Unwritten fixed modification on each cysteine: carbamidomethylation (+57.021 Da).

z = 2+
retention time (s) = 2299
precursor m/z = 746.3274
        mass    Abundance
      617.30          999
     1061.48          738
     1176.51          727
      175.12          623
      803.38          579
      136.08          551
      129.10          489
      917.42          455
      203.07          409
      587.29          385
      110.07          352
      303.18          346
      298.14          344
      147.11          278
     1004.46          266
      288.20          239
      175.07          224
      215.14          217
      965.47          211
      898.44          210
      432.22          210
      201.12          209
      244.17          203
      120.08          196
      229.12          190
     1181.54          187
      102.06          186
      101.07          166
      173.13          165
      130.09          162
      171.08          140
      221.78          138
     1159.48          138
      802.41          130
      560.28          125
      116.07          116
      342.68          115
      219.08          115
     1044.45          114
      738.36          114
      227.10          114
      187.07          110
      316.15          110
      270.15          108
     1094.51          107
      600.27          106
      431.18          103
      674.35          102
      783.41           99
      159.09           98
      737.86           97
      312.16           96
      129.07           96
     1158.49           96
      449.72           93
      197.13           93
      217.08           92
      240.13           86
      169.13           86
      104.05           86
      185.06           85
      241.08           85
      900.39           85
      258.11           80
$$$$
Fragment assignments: 175.12 y(1) +R, 303.18 y(2) +Q, 432.22 y(3) +E, 560.28 y(4) +Q, 617.30 y(5) +G, 803.38 y(6) +W, 917.42 y(7) +N, 1004.46 y(8) +S, 1061.48 y(9) +G, 1176.51 y(10) +D, 203.07 b(2) +N(deam)S, 316.15 b(3) +L, 431.18 b(4) +D, 600.27 y(5)-NH3, 900.39 y(7)-NH3, 1044.45 y(9)-NH3, 1158.49 y(10)-H2O, 1159.48 y(10)-NH3, 185.06 b(2)-H2O, 298.14 b(3)-H2O, 175.07 a(2), 173.13 int SL-CO, 201.12 int SL, 229.12 int LD, 258.11 int QE, 101.07 imm Q, 102.06 imm E, 159.09 imm W
Candidates, best first:
1) N(deam)SLDGSNWGQEQR | firm, 99%
PTMs: deamidation on N1 | Elemental formula: C60H90N20O25 | Calculated monoisotopic mass: 1490.6386 Da | Precursor error: +1.1 ppm | Share of listed intensity explained: 57% | Backbone bonds with an ion: 11 of 12 | Measured neutral mass: 1490.640 Da

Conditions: This sample is of Homo sapiens origin. The sample: material: kidney tissue; method: LC-MS/MS, Q Exactive HF. Acquired with HCD fragmentation.